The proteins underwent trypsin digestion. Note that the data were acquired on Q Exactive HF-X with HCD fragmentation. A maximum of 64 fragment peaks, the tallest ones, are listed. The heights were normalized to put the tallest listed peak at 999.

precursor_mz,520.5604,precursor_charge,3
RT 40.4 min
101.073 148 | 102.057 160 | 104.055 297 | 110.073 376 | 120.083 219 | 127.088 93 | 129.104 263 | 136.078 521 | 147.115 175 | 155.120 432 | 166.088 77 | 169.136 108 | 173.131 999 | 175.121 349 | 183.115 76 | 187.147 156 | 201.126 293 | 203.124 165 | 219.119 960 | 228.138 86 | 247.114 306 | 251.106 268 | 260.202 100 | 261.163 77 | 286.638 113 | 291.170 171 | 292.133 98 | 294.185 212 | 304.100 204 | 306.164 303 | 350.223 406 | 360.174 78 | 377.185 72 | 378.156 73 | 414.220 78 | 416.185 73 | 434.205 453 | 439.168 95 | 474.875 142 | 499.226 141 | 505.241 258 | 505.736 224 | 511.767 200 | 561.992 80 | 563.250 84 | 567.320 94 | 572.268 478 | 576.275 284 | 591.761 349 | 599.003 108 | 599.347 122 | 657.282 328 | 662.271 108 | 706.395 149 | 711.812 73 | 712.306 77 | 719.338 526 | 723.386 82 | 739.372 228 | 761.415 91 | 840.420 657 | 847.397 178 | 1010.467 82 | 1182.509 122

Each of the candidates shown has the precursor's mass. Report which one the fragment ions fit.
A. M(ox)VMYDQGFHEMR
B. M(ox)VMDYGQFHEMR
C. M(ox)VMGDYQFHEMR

The answer is C, M(ox)VMGDYQFHEMR.

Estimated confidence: 99%
Fragment assignments: 175.121 = y1 | 306.164 = y2 | 572.268 = y4 | 286.638 = y4++ | 719.338 = y5 | 360.174 = y5++ | 847.397 = y6 | 1010.467 = y7 | 505.736 = y7++ | 563.250 = y8++ | 1182.509 = y9 | 591.761 = y9++ | 657.282 = y10++ | 247.114 = b2 | 378.156 = b3 | 183.115 = b2-CH4SO | 219.119 = a2 | 499.226 = prec-CH4SO+++ | 292.133 = YQ internal | 304.100 = MGD internal | 101.073 = imm(Q) | 102.057 = imm(E) | 104.055 = imm(M) | 110.073 = imm(H) | 120.083 = imm(F) | 136.078 = imm(Y)
Probable second peptide in the scan: SLTGDYLSGK, charge 2, m/z 520.77; its peaks: 147.115 = y1 | 201.126 = b2 | 291.170 = y3 | 567.320 = y5 | 739.372 = y7 | 840.420 = y8